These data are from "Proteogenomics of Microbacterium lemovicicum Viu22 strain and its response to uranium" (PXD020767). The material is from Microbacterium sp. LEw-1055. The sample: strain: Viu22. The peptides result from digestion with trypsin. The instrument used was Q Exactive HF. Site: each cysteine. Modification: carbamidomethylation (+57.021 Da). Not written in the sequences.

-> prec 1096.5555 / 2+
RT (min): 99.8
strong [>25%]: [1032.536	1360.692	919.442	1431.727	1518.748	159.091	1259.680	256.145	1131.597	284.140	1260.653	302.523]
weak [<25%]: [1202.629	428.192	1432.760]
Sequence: GYIGPWSATGAVLGEESATGIR, fairly confident, 90%
PTMs: none; Chemical formula: C97H150N26O32; Precursor mass error: +2.5 ppm; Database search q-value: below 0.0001; Neutral mass: 2191.096 Da; Stretches of unproven order: G1-W6, G14-R22
Peaks accounted for:
y(10) 1032.536
y(14) 1360.692
y(9) 919.442
y(15) 1431.727
y(16) 1518.748
W immonium 159.091
y(13) 1259.680
internal PW-CO 256.145
y(11) 1131.597
internal PW 284.140
y(12) 1202.629
internal GPWS 428.192